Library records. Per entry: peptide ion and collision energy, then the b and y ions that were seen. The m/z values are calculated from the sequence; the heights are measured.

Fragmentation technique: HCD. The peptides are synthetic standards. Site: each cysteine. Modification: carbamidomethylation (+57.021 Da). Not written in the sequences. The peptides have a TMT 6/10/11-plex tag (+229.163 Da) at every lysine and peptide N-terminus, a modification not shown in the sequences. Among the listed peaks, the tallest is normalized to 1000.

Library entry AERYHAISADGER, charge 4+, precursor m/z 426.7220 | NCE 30
(175.119, 150) <y1>
(293.679, 40) <b3^2>
(296.163, 110) <b5^3>
(304.162, 30) <y2>
(319.842, 60) <b6^3>
(361.183, 500) <y3>
(375.211, 30) <b4^2>
(386.547, 80) <b8^3>
(410.226, 20) <b9^3>
(430.250, 80) <b2>
(443.740, 960) <b5^2>
(476.210, 380) <y4>
(479.259, 1000) <b6^2>
(535.801, 160) <b7^2>
(547.247, 210) <y5>
(579.317, 150) <b8^2>
(614.835, 30) <b9^2>
(634.279, 520) <y6>
(672.349, 10) <b10^2>
(747.363, 30) <y7>
(749.414, 10) <b4>
(957.510, 10) <b6>

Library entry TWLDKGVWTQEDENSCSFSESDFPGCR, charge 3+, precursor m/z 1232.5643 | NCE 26
(489.224, 333) <y4>
(636.292, 1000) <y5>
(745.408, 667) <b4>
(959.509, 667) <b12^2>

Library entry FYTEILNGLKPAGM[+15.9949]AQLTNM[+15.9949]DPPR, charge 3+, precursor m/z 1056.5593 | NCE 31
(175.119, 70) <y1>
(369.224, 1000) <y3>
(377.239, 60) <b1>
(540.302, 40) <b2>
(641.350, 20) <b3>
(745.330, 10) <y6>
(765.856, 10) <y14^2>
(770.392, 50) <b4>
(819.487, 340) <b10^2>
(846.377, 10) <y7>
(883.476, 60) <b5>
(903.532, 30) <b12^2>
(932.043, 20) <b13^2>
(944.485, 20) <y15^2>
(996.560, 60) <b6>
(1005.560, 20) <b14^2>
(1029.537, 90) <y17^2>
(1041.079, 10) <b15^2>
(1105.108, 20) <b16^2>
(1110.603, 30) <b7>
(1143.101, 20) <y19^2>
(1161.650, 20) <b17^2>
(1167.625, 30) <b8>
(1199.643, 10) <y20^2>
(1212.174, 20) <b18^2>
(1280.709, 40) <b9>
(1314.688, 10) <y22^2>
(1400.227, 160) <b21^2>
(1530.704, 40) <y14>
(1637.967, 50) <b10>

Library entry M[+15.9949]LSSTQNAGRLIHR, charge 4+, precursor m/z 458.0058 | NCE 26
(175.119, 150) <y1>
(232.154, 10) <y5^3>
(312.178, 30) <y2>
(312.854, 10) <y8^3>
(355.541, 20) <y9^3>
(377.206, 460) <b1>
(389.223, 70) <y10^3>
(411.756, 190) <y7^2>
(418.234, 30) <y11^3>
(468.778, 760) <y8^2>
(490.290, 410) <b2>
(532.807, 710) <y9^2>
(552.301, 30) <b13^3>
(577.322, 280) <b3>
(583.331, 470) <y10^2>
(626.847, 1000) <y11^2>
(646.335, 80) <b10^2>
(664.354, 170) <b4>
(670.363, 170) <y12^2>
(765.401, 60) <b5>